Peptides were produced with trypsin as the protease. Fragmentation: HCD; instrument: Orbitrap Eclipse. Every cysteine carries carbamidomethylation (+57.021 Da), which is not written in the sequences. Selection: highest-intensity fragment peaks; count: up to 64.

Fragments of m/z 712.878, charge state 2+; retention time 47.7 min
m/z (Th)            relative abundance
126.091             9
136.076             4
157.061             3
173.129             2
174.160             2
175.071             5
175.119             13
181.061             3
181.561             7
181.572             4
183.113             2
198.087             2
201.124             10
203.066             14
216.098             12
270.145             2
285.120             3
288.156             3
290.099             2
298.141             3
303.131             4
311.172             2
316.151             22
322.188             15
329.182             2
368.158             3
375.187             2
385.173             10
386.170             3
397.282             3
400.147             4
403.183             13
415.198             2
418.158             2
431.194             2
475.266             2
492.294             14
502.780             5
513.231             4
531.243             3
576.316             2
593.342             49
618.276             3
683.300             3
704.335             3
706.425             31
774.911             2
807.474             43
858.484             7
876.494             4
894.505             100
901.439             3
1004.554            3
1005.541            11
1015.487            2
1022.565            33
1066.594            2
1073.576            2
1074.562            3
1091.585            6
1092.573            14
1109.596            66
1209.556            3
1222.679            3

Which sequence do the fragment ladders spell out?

The precursor appears at m/z 712.878 with charge 2+; its neutral mass is 1423.741 Da.

y series (read from the C-terminus; start 19.018, water plus a proton):
y1 175.119: +156.101 = R
y2 322.188: +147.069 = F
y? 492.294: +170.106 = possibly A + V, or G + L/I (order not shown)
y? 593.342: +101.048 = T
y? 706.425: +113.083 = L/I
y? 807.474: +101.049 = T
y? 894.505: +87.031 = S
y? 1022.565: +128.060 = Q
y? 1109.596: +87.031 = S
y? 1222.679: +113.083 = L/I
Remaining mass between the last y ion and MH+: 202.07 = possibly A + M, or D + S (order not shown)

b series from the N-terminal end, starting value H+ (1.007):
b2 203.066: +202.059 = possibly A + M, or D + S (order not shown)
b3 316.151: +113.085 = L/I
b4 403.183: +87.032 = S
b5 531.243: +128.060 = Q
b6 618.276: +87.033 = S

So far the sequence reads [202.059 Da]LSQSTLT[170.106 Da]FR, with masses in place of the unread parts. Mass does not tell L from I, so L stands for either.

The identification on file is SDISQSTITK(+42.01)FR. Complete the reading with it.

202.059 = SD (calculated 202.059)
170.106 = K(+42.01) (calculated 170.106)
Peptide mass: 1423.731 Da (calculated).

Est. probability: 99%
Labelled peaks: 175.119 is y1, 322.188 is y2, 492.294 is y3, 593.342 is y4, 706.425 is y5, 807.474 is y6, 894.505 is y7, 1022.565 is y8, 1109.596 is y9, 1222.679 is y10, 203.066 is b2, 316.151 is b3, 403.183 is b4, 531.243 is b5, 618.276 is b6, 475.266 is y3-NH3, 576.316 is y4-NH3, 876.494 is y7-H2O, 1004.554 is y8-H2O, 1005.541 is y8-NH3, 502.780 is y8-H2O(2+), 1091.585 is y9-H2O, 1092.573 is y9-NH3, 298.141 is b3-H2O, 385.173 is b4-H2O, 513.231 is b5-H2O, 175.071 is a2, 288.156 is a3, 375.187 is a4, 173.129 is IS-CO internal, 183.113 is IS-H2O internal, 198.087 is SQ-H2O internal, 201.124 is IS internal, 216.098 is SQ internal, 285.120 is SQS-H2O internal, 303.131 is SQS internal, 311.172 is ISQ-H2O internal, 329.182 is ISQ internal, 126.091 is imm(K(ac)-NH3)